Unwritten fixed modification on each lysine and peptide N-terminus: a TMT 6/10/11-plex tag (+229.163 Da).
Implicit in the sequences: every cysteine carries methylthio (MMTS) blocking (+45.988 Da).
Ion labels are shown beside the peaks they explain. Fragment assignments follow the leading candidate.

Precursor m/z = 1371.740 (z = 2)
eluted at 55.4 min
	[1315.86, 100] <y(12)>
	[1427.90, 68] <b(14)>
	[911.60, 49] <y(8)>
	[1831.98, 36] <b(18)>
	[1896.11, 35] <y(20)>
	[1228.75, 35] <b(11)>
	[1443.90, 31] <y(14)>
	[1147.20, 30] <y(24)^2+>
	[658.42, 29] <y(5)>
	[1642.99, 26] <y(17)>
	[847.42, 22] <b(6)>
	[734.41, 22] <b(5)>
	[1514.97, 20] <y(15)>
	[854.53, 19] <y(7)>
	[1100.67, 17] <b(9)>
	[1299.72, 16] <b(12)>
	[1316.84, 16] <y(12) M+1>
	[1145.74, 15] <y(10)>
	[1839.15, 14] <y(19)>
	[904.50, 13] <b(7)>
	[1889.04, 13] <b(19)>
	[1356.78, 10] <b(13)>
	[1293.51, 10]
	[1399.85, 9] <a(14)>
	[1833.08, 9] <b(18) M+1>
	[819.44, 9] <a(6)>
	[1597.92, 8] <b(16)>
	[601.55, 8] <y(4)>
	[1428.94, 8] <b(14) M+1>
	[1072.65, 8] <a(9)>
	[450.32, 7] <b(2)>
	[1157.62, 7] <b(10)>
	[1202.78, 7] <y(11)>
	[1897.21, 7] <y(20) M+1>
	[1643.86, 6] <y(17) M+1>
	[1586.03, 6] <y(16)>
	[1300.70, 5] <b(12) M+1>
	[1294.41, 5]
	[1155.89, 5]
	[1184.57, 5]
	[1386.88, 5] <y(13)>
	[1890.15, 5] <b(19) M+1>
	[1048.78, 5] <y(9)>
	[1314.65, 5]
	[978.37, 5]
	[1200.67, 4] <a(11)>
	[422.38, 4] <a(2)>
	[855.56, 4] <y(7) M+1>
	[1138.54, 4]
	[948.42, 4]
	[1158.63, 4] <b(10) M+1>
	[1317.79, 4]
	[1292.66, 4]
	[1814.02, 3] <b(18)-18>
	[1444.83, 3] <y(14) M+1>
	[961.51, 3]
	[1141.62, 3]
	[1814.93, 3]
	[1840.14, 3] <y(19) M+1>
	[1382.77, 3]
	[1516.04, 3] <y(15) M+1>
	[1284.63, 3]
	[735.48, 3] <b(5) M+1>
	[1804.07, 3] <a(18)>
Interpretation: GYP[+15.9949]GNIGPVGAAGAP[+15.9949]GPHGPVGPAGK
Estimated probability: 0.70
Neutral mass: 2741.465 Da

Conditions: The sample under study is from Homo sapiens. The peptides come from proteins digested with trypsin. Spectra from Orbitrap Fusion Lumos, fragmentation method CID. Expect fragment mass errors of up to 0.5 m/z.